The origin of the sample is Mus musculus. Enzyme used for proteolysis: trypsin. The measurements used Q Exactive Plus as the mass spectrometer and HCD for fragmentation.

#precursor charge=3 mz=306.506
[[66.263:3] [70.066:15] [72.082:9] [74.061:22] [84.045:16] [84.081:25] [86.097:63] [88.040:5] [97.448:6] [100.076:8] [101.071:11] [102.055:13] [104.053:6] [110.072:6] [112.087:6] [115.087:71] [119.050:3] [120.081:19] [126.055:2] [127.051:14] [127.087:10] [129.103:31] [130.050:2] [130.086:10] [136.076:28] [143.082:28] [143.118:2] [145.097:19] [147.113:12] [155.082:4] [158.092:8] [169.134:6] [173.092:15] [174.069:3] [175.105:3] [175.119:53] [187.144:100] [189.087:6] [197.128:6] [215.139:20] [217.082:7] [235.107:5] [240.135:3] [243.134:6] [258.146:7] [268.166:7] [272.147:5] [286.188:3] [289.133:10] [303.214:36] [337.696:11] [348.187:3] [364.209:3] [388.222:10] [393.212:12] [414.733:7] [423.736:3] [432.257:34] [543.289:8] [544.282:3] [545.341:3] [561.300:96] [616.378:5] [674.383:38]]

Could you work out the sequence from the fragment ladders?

The 3+ precursor ion, m/z 306.506, has neutral mass 916.496 Da.

y ladder, read from the C-terminal end, beginning with water plus a proton (19.018):
y1 175.119: +156.101 = R
y2 303.214: +128.095 = K
y3 432.257: +129.043 = E
y4 561.300: +129.043 = E
y5 674.383: +113.083 = L/I
Taking the last y ion from MH+ leaves 243.12 = a gap consistent with D + K, or G + W, or R + S

So far the sequence reads <243.12>LEEKR, with masses in place of the unread parts. L is written for L/I.

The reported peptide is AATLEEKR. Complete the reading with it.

- AAT: calculated 243.122, observed 243.12
Total: 916.498 Da calculated, 916.496 Da from the precursor.

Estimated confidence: 0.99
Annotated peaks: {"T immonium": 74.061, "E-H2O immonium": 84.045, "K-NH3 immonium": 84.081, "L/I immonium": 86.097, "E immonium": 102.055, "R-NH3 immonium": 112.087, "a2+": 115.087, "b2+": 143.082, "int. AT-CO": 145.097, "int. AT-H2O": 155.082, "y1-NH3+": 158.092, "int. AT": 173.092, "y1+": 175.119, "int. TL-CO": 187.144, "int. TL-H2O": 197.128, "int. TL": 215.139, "int. EK-H2O": 240.135, "int. LE": 243.134, "int. EK": 258.146, "y4-H2O++": 272.147, "y2-NH3+": 286.188, "y2+": 303.214, "y5++": 337.696, "y6++": 388.222, "y7-H2O++": 414.733, "y7++": 423.736, "y3+": 432.257, "y4-H2O+": 543.289, "y4+": 561.300, "y5+": 674.383}